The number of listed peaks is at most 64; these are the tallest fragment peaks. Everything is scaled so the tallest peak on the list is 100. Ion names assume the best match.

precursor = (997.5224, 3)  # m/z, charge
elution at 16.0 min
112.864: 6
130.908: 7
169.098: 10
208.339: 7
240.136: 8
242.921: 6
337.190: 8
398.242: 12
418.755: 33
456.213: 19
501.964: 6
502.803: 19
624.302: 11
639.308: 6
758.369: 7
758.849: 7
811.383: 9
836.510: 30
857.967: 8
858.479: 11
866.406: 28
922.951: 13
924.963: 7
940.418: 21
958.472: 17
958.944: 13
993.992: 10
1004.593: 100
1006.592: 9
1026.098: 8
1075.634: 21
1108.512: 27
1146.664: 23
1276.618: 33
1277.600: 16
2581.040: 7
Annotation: 169.098 (internal-PA); 240.136 (internal-APA); 337.190 (internal-PAPA); 398.242 (y4); 418.755 (y9^2+); 456.213 (internal-PAATD); 502.803 (y11^2+); 758.369 (b16^2+); 811.383 (b8); 836.510 (y9); 866.406 (b18^2+); 922.951 (b19^2+); 940.418 (b9); 958.472 (b20^2+); 993.992 (b21^2+); 1004.593 (y11); 1075.634 (y12); 1108.512 (b11); 1146.664 (y13); 1276.618 (b13)
Best match: GRQPGEADEPAPAPAATDIAAPAPAAAKPGPK
Posterior probability: 0.90
Modifications: none
Molecular formula: C130H208N38O43
Share of listed intensity explained: 77%

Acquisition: Recorded for this sample: material: cells; genotype: wild type; treatment: electron donor: ethanol; dose: 20 mM; medium: sulfate basal medium with cobalt and vitamin B12; time: mid-exponential phase. Protease: trypsin. Run on Orbitrap Exploris 480, fragmented with HCD.